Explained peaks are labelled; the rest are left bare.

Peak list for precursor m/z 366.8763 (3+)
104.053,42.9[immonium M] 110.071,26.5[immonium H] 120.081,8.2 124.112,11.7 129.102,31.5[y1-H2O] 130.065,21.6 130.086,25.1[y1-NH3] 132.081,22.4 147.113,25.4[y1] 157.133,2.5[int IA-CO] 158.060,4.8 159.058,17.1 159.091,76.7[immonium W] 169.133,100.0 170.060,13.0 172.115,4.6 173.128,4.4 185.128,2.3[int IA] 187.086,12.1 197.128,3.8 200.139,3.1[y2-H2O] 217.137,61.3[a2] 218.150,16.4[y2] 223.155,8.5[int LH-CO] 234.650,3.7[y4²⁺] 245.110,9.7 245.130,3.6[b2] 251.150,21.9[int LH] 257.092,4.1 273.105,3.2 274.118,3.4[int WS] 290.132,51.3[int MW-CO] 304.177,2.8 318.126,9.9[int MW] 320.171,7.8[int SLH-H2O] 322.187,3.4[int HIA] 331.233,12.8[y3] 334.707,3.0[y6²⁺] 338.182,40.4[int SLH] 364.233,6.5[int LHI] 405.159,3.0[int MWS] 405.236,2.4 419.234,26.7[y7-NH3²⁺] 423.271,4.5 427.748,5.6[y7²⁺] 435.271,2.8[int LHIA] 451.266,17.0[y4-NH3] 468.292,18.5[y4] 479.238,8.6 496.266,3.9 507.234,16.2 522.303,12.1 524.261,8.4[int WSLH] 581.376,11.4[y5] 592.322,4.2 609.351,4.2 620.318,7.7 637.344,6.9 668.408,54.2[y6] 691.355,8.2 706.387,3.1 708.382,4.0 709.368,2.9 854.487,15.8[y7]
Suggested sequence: IMWSLHIAK - 99%
Modifications: none
Formula: C52H83N13O11S
Protein match: Nebulin (NEB, P20929)
Protein positions: 3546-3554
Precursor neutral mass: 1097.607 Da

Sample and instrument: Origin (species): Homo sapiens. The protein sample was treated with trypsin for digestion. Fragmentation was carried out by HCD.